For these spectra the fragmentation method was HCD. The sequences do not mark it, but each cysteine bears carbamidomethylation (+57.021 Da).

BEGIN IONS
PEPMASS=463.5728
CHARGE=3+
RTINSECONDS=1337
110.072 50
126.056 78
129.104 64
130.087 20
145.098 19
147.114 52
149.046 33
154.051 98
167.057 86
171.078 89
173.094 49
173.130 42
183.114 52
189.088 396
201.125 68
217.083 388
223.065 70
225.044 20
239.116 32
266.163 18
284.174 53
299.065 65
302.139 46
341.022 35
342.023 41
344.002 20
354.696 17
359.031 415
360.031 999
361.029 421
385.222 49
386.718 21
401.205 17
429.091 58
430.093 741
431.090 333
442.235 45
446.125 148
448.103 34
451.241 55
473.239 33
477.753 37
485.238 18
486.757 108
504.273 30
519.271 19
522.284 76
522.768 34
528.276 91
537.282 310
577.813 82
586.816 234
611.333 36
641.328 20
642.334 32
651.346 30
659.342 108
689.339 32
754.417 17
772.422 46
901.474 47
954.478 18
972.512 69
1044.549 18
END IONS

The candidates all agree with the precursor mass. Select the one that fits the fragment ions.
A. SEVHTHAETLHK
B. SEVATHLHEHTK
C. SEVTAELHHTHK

C
Tally of matched b and y ions: 6 for A, 8 for B and 15 for C.

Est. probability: 99%
Peak labels: 147.114 -> y1+ +K, 284.174 -> y2+ +H, 385.222 -> y3+ +T, 522.284 -> y4+ +H, 659.342 -> y5+ +H, 772.422 -> y6+ +L, 386.718 -> y6++, 901.474 -> y7+ +E, 451.241 -> y7++, 972.512 -> y8+ +A, 486.757 -> y8++, 537.282 -> y9++ +T, 586.816 -> y10++ +V, 651.346 -> y11++ +E, 217.083 -> b2+ +SE, 129.104 -> y1-H2O+, 130.087 -> y1-NH3+, 266.163 -> y2-H2O+, 504.273 -> y4-H2O+, 641.328 -> y5-H2O+, 754.417 -> y6-H2O+, 442.235 -> y7-H2O++, 477.753 -> y8-H2O++, 528.276 -> y9-H2O++, 577.813 -> y10-H2O++, 642.334 -> y11-H2O++, 189.088 -> a2+, 302.139 -> int TAE, 401.205 -> int EVTA, 110.072 -> Imm-H